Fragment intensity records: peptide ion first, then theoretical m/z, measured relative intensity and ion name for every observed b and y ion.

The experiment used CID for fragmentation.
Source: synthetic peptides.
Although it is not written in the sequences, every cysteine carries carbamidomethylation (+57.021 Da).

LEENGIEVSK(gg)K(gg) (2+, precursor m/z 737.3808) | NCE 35
243.134 9 b2
261.156 25 y1
372.177 9 b3
486.219 5 b4
503.294 31 y2
543.241 7 b5
551.796 2 y8++
590.326 100 y3
607.307 20 b10++
616.318 20 y9++
656.325 13 b6
680.839 33 y10++
689.394 51 y4
785.368 10 b7
818.437 74 y5
884.436 25 b8
931.521 12 y6
971.468 8 b9
988.542 22 y7
1102.585 17 y8
1213.606 28 b10
1231.628 13 y9

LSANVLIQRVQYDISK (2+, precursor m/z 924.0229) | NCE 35
347.229 25 y3
386.203 4 b4
462.256 12 y4
485.272 10 b5
498.303 2 b9++
547.838 3 b10++
568.807 1 y9++
598.356 11 b6
611.867 7 b11++
625.319 30 y5
681.891 9 y11++
693.399 8 b12++
711.440 7 b7
731.425 10 y12++
750.912 20 b13++
753.378 19 y6
788.446 100 y13++
807.454 6 b14++
823.965 19 y14++
839.499 9 b8
850.970 9 b15++
852.446 18 y7
867.481 34 y15++
995.600 24 b9
1008.547 24 y8
1094.668 38 b10
1136.606 34 y9
1222.727 55 b11
1249.690 42 y10
1362.774 32 y11
1385.790 33 b12
1461.842 3 y12
1500.817 86 b13
1575.885 2 y13
1613.901 48 b14
1700.933 11 b15

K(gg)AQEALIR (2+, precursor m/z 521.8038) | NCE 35
175.119 18 y1
286.145 8 b4++
288.203 35 y2
301.187 1 y5++
314.182 41 b2
321.664 1 b5++
365.216 2 y6++
378.206 4 b6++
400.735 5 y7++
401.287 30 y3
434.748 6 b7++
442.241 27 b3
472.324 48 y4
571.283 18 b4
601.367 47 y5
642.321 35 b5
729.425 100 y6
755.405 27 b6
800.462 22 y7
868.489 22 b7

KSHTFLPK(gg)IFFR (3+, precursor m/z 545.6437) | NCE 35
175.119 1 y1
216.134 1 b2
291.674 1 y4++
301.158 1 b5++
322.187 6 y2
353.193 1 b3
357.700 16 b6++
406.227 3 b7++
454.241 3 b4
461.269 100 y6++
469.256 18 y3
517.811 16 y7++
527.296 33 b8++
582.340 22 y4
583.838 18 b9++
591.345 1 y8++
601.309 7 b5
641.869 2 y9++
657.372 5 b10++
710.398 4 y10++
714.393 34 b6
730.906 4 b11++
753.914 9 y11++
824.478 3 y5
921.531 13 y6

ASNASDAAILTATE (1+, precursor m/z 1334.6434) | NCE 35
617.253 5 b7
647.361 9 y6
688.290 20 b8
718.398 5 y7
789.435 7 y8
801.374 80 b9
914.458 93 b10
1015.505 73 b11
1086.543 98 b12
1187.590 100 b13

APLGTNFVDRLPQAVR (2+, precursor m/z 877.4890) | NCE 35
345.224 1 y3
440.250 2 b5
473.283 1 y4
536.283 3 b10++
554.293 3 b6
570.336 21 y5
600.846 3 y10++
641.351 2 b12++
657.867 3 y11++
683.420 41 y6
701.362 4 b7
705.380 6 b13++
708.391 3 y12++
736.902 18 y13++
740.899 7 b14++
790.433 6 b15++
793.444 17 y14++
800.430 3 b8
839.521 100 y7
841.970 8 y15++
915.457 58 b9
954.548 2 y8
1053.616 2 y9
1071.558 11 b10
1184.642 17 b11
1200.685 1 y10
1281.695 2 b12
1409.754 3 b13
1480.791 3 b14
1579.859 17 b15